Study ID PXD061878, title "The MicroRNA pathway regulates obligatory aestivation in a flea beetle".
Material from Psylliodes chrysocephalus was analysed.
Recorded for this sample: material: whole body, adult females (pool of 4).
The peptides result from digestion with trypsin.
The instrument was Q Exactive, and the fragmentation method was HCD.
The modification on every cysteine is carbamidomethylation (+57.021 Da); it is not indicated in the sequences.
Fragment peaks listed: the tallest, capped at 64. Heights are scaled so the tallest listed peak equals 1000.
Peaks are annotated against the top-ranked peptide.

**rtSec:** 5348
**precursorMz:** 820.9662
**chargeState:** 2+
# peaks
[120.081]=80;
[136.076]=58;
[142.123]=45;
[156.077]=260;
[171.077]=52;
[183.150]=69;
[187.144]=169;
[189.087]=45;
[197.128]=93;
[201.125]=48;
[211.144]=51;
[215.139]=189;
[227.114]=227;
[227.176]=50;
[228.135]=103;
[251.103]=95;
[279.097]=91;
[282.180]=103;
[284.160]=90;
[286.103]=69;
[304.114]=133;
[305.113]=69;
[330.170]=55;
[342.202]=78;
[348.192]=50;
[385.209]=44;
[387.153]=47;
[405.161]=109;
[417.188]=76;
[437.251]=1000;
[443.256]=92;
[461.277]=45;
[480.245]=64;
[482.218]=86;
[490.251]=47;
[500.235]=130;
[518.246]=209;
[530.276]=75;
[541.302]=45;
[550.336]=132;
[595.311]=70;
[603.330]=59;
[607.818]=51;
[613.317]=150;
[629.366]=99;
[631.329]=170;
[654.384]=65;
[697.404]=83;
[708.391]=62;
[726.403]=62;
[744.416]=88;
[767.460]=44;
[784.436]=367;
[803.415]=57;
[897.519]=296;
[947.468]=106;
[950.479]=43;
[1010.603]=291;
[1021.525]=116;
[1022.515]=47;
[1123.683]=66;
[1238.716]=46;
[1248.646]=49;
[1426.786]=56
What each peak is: {"156.077": "y1", "227.114": "y2", "437.251": "y4", "550.336": "y5", "697.404": "y6", "784.436": "y7", "897.519": "y8", "1010.603": "y9", "1123.683": "y10", "1238.716": "y11", "1426.786": "y13", "215.139": "b2", "518.246": "b5", "631.329": "b6", "744.416": "b7", "197.128": "b2-H2O", "284.160": "b3-H2O", "385.209": "b4-H2O", "500.235": "b5-H2O", "613.317": "b6-H2O", "726.403": "b7-H2O", "187.144": "a2", "490.251": "a5", "171.077": "internal-TS-H2O", "183.150": "internal-LP-CO", "189.087": "internal-TS", "201.125": "internal-IS", "211.144": "internal-LP", "227.176": "internal-IL", "282.180": "internal-PLA", "286.103": "internal-STD-H2O", "304.114": "internal-STD", "342.202": "internal-DIL", "348.192": "internal-ISF", "405.161": "internal-TSTD", "461.277": "internal-LISF", "120.081": "immonium F"}
Suggested sequence: LTSTDILISFLPLAH
Match confidence: confident
Lower-ranked matches: none
PTMs: none | Calculated mass: 1639.9185 Da | Mass error: -0.4 ppm | Matched intensity: 74% | Bond coverage: 11 of 14 | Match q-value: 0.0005 | Species: Psylliodes chrysocephalus | Neutral mass: 1639.918 Da | Order taken from the database: L1-T2, S3-T4, P12-L13